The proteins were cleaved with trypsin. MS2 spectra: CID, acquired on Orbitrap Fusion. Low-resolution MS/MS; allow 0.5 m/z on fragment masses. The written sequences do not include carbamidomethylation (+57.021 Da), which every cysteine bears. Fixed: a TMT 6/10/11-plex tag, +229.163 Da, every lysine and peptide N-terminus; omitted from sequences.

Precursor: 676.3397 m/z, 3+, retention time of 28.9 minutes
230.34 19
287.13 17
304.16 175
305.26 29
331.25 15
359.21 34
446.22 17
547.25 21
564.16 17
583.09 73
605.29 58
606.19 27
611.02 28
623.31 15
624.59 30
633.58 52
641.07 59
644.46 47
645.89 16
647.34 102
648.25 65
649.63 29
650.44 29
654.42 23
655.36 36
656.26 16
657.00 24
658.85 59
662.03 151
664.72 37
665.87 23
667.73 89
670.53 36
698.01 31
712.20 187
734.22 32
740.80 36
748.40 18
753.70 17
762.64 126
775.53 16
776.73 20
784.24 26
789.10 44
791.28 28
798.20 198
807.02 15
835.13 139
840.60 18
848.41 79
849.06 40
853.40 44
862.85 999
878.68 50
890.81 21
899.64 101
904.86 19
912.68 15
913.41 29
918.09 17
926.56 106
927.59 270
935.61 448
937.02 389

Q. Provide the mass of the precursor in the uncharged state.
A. M = (m/z − 1.00728) × 3 = 2025.997 Da.

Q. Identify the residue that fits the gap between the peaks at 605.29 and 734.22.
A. The interval measures 128.93 and matches glutamate (E), residue mass 129.04.

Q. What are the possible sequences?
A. ESTEMKEETAEER
Est. probability: 99%

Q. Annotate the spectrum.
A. 304.16 = y2; 359.21 = b1; 547.25 = b3; 605.29 = y5; 606.19 = y5+i; 611.02 = y8²⁺; 647.34 = b7²⁺; 667.73 = y9-H2O²⁺ or y9-NH3²⁺; 712.20 = b8²⁺; 734.22 = y6; 740.80 = y10²⁺; 762.64 = b9²⁺; 798.20 = b10²⁺; 835.13 = y12²⁺; 862.85 = b11²⁺